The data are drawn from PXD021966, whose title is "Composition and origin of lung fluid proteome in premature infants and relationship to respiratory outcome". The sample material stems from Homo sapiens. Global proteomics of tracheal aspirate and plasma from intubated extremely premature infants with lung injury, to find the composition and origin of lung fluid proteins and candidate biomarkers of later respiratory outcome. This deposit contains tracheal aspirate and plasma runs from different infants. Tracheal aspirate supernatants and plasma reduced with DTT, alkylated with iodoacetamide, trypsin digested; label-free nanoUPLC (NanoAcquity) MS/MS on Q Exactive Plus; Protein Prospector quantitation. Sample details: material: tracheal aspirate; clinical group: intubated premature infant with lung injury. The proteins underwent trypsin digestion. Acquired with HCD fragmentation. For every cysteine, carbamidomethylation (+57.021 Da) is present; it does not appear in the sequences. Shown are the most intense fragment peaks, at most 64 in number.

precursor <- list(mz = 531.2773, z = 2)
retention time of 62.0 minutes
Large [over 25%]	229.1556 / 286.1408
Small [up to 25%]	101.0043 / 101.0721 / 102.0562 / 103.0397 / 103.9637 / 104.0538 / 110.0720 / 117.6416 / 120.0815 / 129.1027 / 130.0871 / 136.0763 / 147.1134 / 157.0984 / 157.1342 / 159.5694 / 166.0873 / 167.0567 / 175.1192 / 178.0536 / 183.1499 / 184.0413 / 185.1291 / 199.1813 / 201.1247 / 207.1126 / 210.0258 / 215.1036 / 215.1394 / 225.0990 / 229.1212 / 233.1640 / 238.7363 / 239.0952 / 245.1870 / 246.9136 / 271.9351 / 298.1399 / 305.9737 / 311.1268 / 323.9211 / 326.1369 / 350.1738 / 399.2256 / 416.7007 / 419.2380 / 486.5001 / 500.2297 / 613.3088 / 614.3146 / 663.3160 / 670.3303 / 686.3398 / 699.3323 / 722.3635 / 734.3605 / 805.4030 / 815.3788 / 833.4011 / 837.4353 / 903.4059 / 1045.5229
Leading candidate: HSQFIGYPI
How sure: tentative
Runners-up: HSQFLGYPI (tentative)
I/L variants: identical fragment masses.
Peak identities (top candidate): Imm-Q (101.0721) | Imm-H (110.0720) | Imm-F (120.0815) | Imm-Y (136.0763) | b2+ (225.0990) | y2+ (229.1556) | b4+ (500.2297) | b5+ (613.3088) | b6+ (670.3303) | a7+ (805.4030) | b7-H2O+ (815.3788) | b7+ (833.4011) | y7+ (837.4353)